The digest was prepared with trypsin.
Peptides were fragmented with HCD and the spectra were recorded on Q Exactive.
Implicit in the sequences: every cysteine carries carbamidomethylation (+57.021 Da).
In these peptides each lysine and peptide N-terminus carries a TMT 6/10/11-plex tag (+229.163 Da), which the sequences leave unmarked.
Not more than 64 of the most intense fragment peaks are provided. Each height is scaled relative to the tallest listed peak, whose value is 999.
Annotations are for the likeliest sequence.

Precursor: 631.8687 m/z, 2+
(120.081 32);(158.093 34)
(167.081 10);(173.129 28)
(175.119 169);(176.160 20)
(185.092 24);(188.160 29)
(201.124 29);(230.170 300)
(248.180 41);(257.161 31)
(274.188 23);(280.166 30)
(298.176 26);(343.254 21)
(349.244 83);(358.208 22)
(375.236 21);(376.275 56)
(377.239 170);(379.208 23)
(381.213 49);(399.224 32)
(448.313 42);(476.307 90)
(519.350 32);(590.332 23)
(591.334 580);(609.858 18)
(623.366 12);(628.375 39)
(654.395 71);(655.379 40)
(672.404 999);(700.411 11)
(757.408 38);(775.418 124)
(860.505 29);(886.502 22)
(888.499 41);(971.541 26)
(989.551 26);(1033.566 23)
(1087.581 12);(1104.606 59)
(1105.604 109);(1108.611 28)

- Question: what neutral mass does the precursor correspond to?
  The m/z less the proton mass (1.00728), all multiplied by 2, is 1261.723 Da.

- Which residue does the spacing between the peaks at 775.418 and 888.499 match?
  That is a gap of 113.081, so it matches leucine or isoleucine (L/I) (residue mass 113.084).

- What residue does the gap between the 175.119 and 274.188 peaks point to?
  Peak-to-peak difference 99.069; matches valine (V), residue mass 99.068.

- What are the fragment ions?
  {"120.081": "Imm-F", "158.093": "y1-NH3", "167.081": "internal PS-H2O", "173.129": "internal SL-CO", "175.119": "y1", "185.092": "internal PS", "201.124": "internal SL", "230.170": "intact tag", "257.161": "y2-NH3", "274.188": "y2", "280.166": "internal PSL-H2O", "298.176": "internal PSL", "349.244": "a1", "358.208": "y3-NH3", "375.236": "y3", "377.239": "b1", "399.224": "internal PSLT", "448.313": "a2", "476.307": "b2", "591.334": "b3", "654.395": "y6-H2O", "655.379": "y6-NH3", "672.404": "y6", "757.408": "b5-H2O", "775.418": "b5", "860.505": "a6", "886.502": "y8", "888.499": "b6", "971.541": "b7-H2O", "989.551": "b7"}

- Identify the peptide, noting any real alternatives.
    FVDPSLTVR	99%

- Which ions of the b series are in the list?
  b1, b2, b3, b5, b6 and b7.